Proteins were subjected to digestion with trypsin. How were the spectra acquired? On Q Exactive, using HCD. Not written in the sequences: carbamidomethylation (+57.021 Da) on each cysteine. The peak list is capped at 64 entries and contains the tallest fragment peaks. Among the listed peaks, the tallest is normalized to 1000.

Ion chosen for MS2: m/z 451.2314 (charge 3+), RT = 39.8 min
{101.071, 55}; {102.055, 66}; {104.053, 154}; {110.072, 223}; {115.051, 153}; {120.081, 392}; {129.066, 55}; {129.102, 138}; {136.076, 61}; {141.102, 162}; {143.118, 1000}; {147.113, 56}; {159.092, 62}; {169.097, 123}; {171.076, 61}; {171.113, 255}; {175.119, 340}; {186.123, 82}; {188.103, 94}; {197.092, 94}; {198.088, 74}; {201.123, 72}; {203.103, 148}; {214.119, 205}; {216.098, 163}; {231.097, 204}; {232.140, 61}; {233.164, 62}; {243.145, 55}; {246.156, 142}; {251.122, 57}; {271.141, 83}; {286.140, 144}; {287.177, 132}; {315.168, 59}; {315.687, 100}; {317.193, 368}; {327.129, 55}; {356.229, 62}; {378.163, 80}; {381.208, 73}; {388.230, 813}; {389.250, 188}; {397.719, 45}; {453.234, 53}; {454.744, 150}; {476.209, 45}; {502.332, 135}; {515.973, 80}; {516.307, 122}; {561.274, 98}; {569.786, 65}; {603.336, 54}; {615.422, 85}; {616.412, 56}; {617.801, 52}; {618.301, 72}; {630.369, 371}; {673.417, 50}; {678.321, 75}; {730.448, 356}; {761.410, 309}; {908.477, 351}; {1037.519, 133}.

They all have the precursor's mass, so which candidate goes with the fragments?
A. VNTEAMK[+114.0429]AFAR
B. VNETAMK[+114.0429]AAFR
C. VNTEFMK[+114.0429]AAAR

Choice C, VNTEFMK[+114.0429]AAAR.

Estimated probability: 99%
Assigned peaks:
175.119,y1
246.156,y2
317.193,y3
388.230,y4
630.369,y5
315.687,y5(2+)
761.410,y6
381.208,y6(2+)
908.477,y7
454.744,y7(2+)
1037.519,y8
569.786,y9(2+)
214.119,b2
315.168,b3
561.274,y9-NH3(2+)
617.801,y10-H2O(2+)
618.301,y10-NH3(2+)
197.092,b2-NH3
186.123,a2
188.103,int NT-CO
198.088,int NT-H2O
203.103,int TE-CO
216.098,int NT
231.097,int TE
378.163,int TEF
102.055,imm(E)
104.053,imm(M)
120.081,imm(F)